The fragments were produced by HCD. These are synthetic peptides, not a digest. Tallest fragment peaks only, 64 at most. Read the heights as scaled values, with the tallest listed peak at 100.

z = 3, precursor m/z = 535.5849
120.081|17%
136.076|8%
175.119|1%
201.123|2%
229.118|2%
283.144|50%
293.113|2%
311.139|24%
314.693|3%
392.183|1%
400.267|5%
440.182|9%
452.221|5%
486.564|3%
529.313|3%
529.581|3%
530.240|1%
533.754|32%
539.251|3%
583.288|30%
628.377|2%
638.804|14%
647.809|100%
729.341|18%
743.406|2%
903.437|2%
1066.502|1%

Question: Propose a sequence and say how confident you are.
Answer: FYEVYC(cam)DVEPKR
Match confidence: 0.99
Also possible: -

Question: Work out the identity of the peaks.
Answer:
647.809: y10++
283.144: a2
533.754: y8++
583.288: y9++
311.139: b2
729.341: y11++
120.081: Imm-F
638.804: y10-H2O++
440.182: b3
136.076: Imm-Y
452.221: y7++
400.267: y3
529.581: parent-H2O+++
529.313: y4
539.251: b4
486.564: y11+++
314.693: y5++
743.406: y6
903.437: y7
229.118: internal EV
293.113: internal YE
628.377: y5
201.123: internal EV-CO
1066.502: y8
175.119: y1
392.183: internal YEV